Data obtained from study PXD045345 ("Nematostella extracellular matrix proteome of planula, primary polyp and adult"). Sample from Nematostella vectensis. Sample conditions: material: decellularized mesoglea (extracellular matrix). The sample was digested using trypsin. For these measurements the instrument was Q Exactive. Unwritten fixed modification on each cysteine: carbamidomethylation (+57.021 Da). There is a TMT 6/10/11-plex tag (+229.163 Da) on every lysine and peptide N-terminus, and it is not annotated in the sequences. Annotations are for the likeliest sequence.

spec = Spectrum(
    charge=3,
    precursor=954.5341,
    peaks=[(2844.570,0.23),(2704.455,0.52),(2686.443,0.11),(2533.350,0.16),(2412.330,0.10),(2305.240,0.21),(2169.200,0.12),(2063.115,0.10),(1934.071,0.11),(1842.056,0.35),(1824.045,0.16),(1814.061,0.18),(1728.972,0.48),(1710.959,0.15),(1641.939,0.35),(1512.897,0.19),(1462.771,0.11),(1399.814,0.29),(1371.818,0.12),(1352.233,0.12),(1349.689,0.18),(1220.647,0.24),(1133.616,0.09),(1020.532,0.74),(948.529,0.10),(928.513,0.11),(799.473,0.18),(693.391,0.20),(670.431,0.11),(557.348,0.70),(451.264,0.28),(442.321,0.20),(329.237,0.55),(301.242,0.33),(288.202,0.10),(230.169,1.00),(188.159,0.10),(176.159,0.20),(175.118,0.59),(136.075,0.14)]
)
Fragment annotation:
| m/z | ion |
|---|---|
| 175.12 | y1 |
| 288.20 | y2 |
| 451.26 | y3 |
| 693.39 | y5 |
| 1020.53 | y8 |
| 1133.62 | y9 |
| 1220.65 | y10 |
| 1349.69 | y11 |
| 1462.77 | y12 |
| 1934.07 | y14 |
| 2063.12 | y15 |
| 2305.24 | y17 |
| 2533.35 | y19 |
| 329.24 | b1 |
| 442.32 | b2 |
| 557.35 | b3 |
| 670.43 | b4 |
| 799.47 | b5 |
| 928.51 | b6 |
| 1399.81 | b8 |
| 1512.90 | b9 |
| 1641.94 | b10 |
| 1728.97 | b11 |
| 1842.06 | b12 |
| 2169.20 | b15 |
| 1710.96 | b11-18 |
| 1824.05 | b12-18 |
| 301.24 | a1 |
| 1371.82 | a8 |
| 1814.06 | a12 |
| 948.53 | precursor-18^3 |
| 136.08 | imm. Y |
| 230.17 | cleaved tag |
Suggested sequence: VLDIEENKLESIPTEIEYLR
Probability: 0.99
Mods: only the fixed ones
Chemical formula: C123[13C]8H215N27[15N]2O41
Calculated monoisotopic mass: 2860.5839 Da
Error: -1.2 ppm
Explained intensity: 86%
Protein match: Leucine-rich repeat protein soc-2 homolog (v1g189306, A7SFP1)
Location: 438-457
Species: Nematostella vectensis
Neutral mass: 2860.580 Da
Order not fixed by the main ion series: N7-K8, P13-E15, I16-E17